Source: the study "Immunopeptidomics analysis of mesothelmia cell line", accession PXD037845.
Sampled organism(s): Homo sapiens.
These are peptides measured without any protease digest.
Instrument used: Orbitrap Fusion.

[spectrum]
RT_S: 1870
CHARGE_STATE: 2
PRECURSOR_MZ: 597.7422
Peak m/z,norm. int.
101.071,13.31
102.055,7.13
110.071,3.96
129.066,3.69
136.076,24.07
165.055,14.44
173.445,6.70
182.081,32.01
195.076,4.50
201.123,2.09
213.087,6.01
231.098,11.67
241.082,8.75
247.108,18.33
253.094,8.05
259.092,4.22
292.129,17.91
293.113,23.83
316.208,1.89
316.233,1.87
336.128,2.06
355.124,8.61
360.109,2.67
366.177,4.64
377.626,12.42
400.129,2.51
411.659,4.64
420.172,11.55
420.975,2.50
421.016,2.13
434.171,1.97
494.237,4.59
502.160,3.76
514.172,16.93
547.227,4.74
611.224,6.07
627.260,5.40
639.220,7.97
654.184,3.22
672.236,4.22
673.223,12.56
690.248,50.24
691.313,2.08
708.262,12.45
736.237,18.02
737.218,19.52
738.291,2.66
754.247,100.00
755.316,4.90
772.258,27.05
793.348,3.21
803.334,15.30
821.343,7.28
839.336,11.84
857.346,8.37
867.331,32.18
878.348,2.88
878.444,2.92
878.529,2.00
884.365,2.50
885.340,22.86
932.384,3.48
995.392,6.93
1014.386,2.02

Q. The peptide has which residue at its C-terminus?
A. Y (tyrosine).

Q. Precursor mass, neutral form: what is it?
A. 1193.470 Da, which is the difference m/z − 1.00728 multiplied by 2.

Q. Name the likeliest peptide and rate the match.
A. EENM(ox)HDLQY
Conf.: 99%
Not ruled out: none found

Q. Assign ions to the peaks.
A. y1+ at 182.081, b2+ at 259.092, b6+ at 772.258, b7+ at 885.340, y2-H2O+ at 292.129, y2-NH3+ at 293.113, b2-H2O+ at 241.082, b3-H2O+ at 355.124, b4-H2O+ at 502.160, b5-H2O+ at 639.220, b6-CH4SO+ at 708.262, b6-H2O+ at 754.247, b6-H2O++ at 377.626, b7-CH4SO+ at 821.343, b7-H2O+ at 867.331, b7-H2O++ at 434.171, b8-H2O+ at 995.392, a1+ at 102.055, a2+ at 231.098, a7+ at 857.346, HD internal at 253.094, HDL internal at 366.177, M(ox)HD internal at 400.129, HDLQ internal at 494.237, NM(ox)HD internal at 514.172, imm. Q at 101.071, imm. H at 110.071, imm. Y at 136.076

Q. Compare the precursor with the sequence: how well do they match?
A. The error is +3.3 ppm, given a calculated m/z of 597.7402.

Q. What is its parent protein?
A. Scavenger receptor class A member 3 (SCARA3, Q6AZY7), residues 322 to 330.

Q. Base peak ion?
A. The ion observed at m/z 754.247 is b6-H2O+. It represents the first 6 residues (EENMHD), charge 1+ after loss of water.